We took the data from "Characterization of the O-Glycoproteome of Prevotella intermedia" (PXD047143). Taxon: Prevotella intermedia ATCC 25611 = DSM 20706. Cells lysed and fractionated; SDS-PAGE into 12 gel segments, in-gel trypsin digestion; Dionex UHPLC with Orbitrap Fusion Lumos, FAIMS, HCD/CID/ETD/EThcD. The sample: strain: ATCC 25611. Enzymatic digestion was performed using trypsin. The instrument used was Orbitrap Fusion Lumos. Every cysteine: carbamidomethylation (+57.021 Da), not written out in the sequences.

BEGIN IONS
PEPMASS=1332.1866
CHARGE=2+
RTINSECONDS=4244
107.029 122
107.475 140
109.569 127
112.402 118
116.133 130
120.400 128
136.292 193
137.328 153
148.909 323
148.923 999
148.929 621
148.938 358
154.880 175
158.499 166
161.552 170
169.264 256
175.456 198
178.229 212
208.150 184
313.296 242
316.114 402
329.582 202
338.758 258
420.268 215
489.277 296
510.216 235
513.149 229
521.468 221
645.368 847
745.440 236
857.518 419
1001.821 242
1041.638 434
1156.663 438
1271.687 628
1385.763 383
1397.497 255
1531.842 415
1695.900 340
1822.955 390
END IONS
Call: ADEALNQVQYFIDDAILVGVSQVR
ID confidence: 90%
Explained intensity: 35%
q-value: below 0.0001
From protein: Endonuclease MutS2 (mutS2, A0A2M8TJ89)
Location: 810-833
Taxon: Prevotella intermedia
Observed mass: 2662.359 Da
Residues the ladder does not order: A1-E3, A4-V8, Q9-Y10, F11-I12, A15-I16, L17-V18, G19-V20, S21-R24
Peaks accounted for: y4 at 489.277, y6 at 645.368, y8 at 857.518, y10 at 1041.638, y11 at 1156.663, y12 at 1271.687, y14 at 1531.842, y16 at 1822.955, b3 at 316.114